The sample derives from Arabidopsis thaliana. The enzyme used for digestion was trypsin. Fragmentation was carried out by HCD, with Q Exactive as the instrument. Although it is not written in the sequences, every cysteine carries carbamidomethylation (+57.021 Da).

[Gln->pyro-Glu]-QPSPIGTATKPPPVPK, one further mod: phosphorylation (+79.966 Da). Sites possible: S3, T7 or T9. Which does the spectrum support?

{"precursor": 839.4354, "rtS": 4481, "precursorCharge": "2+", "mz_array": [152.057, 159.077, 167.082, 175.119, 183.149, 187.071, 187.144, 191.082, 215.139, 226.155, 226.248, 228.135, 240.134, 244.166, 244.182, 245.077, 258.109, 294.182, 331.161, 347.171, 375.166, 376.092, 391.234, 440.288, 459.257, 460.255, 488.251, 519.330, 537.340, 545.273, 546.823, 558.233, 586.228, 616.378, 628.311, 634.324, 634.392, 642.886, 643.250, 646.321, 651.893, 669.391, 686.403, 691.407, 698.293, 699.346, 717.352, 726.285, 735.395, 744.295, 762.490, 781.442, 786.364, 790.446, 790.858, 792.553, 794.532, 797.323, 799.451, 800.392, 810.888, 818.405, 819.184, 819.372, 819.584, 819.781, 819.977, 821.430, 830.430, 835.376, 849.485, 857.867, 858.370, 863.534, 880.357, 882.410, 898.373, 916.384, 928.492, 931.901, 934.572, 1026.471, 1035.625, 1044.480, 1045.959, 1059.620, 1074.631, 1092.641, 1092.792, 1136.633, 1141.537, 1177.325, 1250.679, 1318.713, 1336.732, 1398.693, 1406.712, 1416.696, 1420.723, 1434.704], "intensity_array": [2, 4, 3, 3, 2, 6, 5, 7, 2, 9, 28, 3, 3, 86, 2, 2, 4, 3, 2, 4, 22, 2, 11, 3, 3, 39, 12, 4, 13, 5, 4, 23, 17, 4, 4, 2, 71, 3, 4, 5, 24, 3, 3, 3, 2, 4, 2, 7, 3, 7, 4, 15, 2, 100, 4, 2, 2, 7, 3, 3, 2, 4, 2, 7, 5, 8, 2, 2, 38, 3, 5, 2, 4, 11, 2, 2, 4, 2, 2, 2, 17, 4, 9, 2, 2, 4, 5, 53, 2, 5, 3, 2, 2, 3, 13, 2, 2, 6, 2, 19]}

There is a fit between b5+ at 586.228, y13++ at 651.893 and y11+ at 1092.641 and S3, and none between b5+ at 586.228, y13++ at 651.893 and y11+ at 1092.641 and T7. Take b5+ at 586.228, y13++ at 651.893 and y11+ at 1092.641: this evidence fits S3 and not T9. Answer: S3 ([Gln->pyro-Glu]-QPS[Phospho]PIGTATKPPPVPK).

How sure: 99%
Labelled peaks: 159.077 -> int. GT; 191.082 -> b2-H2O+; 226.155 -> y2-H2O+; 244.166 -> y2+; 294.182 -> int. PPV; 331.161 -> int. GTAT; 375.166 -> b4-H3PO4+; 376.092 -> b3+; 391.234 -> int. PPPV; 440.288 -> y4+; 488.251 -> b5-H3PO4+; 537.340 -> y5+; 545.273 -> b6-H3PO4+; 546.823 -> y11++; 558.233 -> a5+; 586.228 -> b5+; 634.392 -> y6+; 642.886 -> y13-H2O++; 643.250 -> b6+; 646.321 -> b7-H3PO4+; 651.893 -> y13++; 686.403 -> y14-H3PO4++; 717.352 -> b8-H3PO4+; 726.285 -> b7-H2O+; 735.395 -> y14++; 744.295 -> b7+; 762.490 -> y7+; 790.446 -> parent-H3PO4++; 797.323 -> b8-H2O+; 818.405 -> b9-H3PO4+; 830.430 -> parent-H2O++; 863.534 -> y8+; 898.373 -> b9-H2O+; 916.384 -> b9+; 934.572 -> y9+; 1026.471 -> b10-H2O+; 1035.625 -> y10+; 1044.480 -> b10+; 1074.631 -> y11-H2O+; 1092.641 -> y11+; 1141.537 -> b11+; 1336.732 -> b14-H3PO4+; 1406.712 -> a14+; 1416.696 -> b14-H2O+; 1434.704 -> b14+